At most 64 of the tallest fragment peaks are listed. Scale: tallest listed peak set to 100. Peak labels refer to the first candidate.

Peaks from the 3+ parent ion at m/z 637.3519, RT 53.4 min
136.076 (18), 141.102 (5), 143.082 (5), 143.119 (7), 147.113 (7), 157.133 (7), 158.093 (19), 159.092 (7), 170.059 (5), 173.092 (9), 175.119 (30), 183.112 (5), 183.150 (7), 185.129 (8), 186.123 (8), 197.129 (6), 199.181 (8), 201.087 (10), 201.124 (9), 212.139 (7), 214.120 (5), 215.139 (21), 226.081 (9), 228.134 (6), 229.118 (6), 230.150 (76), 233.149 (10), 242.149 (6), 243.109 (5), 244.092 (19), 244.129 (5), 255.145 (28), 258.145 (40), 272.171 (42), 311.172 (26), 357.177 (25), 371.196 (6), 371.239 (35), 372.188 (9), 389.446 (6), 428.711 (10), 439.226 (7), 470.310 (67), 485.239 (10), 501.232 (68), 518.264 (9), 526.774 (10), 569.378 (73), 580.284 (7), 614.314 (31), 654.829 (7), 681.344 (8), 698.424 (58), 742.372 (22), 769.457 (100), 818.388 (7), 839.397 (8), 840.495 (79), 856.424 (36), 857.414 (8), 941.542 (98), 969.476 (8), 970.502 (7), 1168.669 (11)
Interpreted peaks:
| m/z | ion |
|---|---|
| 175.119 | y1 +R |
| 272.171 | y2 +P |
| 371.239 | y3 +V |
| 186.123 | y3++ |
| 470.310 | y4 +V |
| 569.378 | y5 +V |
| 698.424 | y6 +E |
| 769.457 | y7 +A |
| 840.495 | y8 +A |
| 941.542 | y9 +T |
| 1168.669 | y11 +NL |
| 258.145 | b2 +[Carbamidomethyl]-TV |
| 372.188 | b3 +N |
| 501.232 | b4 +E |
| 614.314 | b5 +L |
| 742.372 | b6 +Q |
| 856.424 | b7 +N |
| 158.093 | y1-NH3 |
| 255.145 | y2-NH3 |
| 839.397 | b7-NH3 |
| 230.150 | a2 |
| 143.082 | internal-AA |
| 173.092 | internal-TA |
| 197.129 | internal-VP |
| 201.087 | internal-AE |
| 201.124 | internal-EV-CO |
| 214.120 | internal-VN |
| 215.139 | internal-LT |
| 226.081 | internal-NE-H2O |
| 228.134 | internal-NL |
| 229.118 | internal-EV |
| 242.149 | internal-LQ |
| 243.109 | internal-QN |
| 244.092 | internal-NE |
| 244.129 | internal-TAA |
| 357.177 | internal-NEL |
| 485.239 | internal-NELQ |
Potential peptides: {"[Carbamidomethyl]-TVNELQNLTAAEVVVPR": "55%"}

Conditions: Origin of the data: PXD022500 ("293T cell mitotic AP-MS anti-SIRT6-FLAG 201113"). organism=Homo sapiens. The sample: strain: HEK293T; material: cells; treatment: paclitaxel (mitotic arrest); time: mitosis; medium: DMEM with 10% fetal bovine serum; extract: anti-FLAG immunoprecipitation, in-gel digest. The sample was digested using trypsin. Fragmentation by HCD; spectra measured on Q Exactive HF.